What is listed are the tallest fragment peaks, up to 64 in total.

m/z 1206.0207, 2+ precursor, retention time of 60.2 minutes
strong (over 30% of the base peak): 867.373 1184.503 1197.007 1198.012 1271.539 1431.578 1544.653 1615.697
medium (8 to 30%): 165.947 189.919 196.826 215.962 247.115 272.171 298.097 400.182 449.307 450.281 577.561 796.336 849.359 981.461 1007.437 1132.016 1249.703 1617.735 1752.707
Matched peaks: 272.171 y2, 1184.503 y10, 1271.539 y11, 1431.578 y12, 1544.653 y13, 1615.697 y14, 400.182 b4, 796.336 b7, 867.373 b8, 849.359 b8-H2O, 1197.007 precursor-H2O++, 298.097 int. C(+57.02)H
Match: (+42.01)-ATGQVC(+57.02)HALC(+57.02)SPEGC(+57.02)WGPEPR - very likely
Molecular formula: C100H151N31O33S3 | Share of listed intensity explained: 63% | Bond coverage: 7 of 20 | Precursor neutral mass: 2410.027 Da | Stretches of unproven order: A1-Q4, V5-H7, P12-E19, P20-R21

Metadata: Sample origin: Homo sapiens. Affinity purification–mass spectrometry of EGFR was used to profile the phosphorylation, ubiquitination and interactome of wild-type and endocytosis-defective EGFR variants. Cells expressing each variant were left untreated or stimulated with EGF (at 37 °C or 4 °C) or the stress agent anisomycin, in triplicate, with parental cells as an immunoprecipitation background control. Sample details: material: cells; genotype: EGFR Y998A; extract: EGFR immunoprecipitate; method: AP-MS, Q Exactive. Protease: trypsin. Frag. method: HCD.